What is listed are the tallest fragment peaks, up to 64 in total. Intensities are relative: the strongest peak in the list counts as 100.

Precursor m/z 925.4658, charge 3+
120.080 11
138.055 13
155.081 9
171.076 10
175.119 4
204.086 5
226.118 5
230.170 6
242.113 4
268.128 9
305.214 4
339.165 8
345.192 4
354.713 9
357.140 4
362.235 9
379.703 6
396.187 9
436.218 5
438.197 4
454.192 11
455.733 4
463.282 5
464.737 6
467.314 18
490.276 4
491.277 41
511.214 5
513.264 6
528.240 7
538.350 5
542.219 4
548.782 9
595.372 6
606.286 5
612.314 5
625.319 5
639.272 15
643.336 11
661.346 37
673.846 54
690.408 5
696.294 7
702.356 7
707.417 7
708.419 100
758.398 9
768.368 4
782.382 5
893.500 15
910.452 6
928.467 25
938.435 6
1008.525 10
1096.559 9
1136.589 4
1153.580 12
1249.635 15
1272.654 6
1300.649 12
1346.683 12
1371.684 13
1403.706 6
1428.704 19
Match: none found
Precursor neutral mass: 2773.376 Da

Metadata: Source species: Homo sapiens. Proteins were proteolysed with trypsin. The measurements used Orbitrap Exploris 480 as the mass spectrometer and HCD for fragmentation.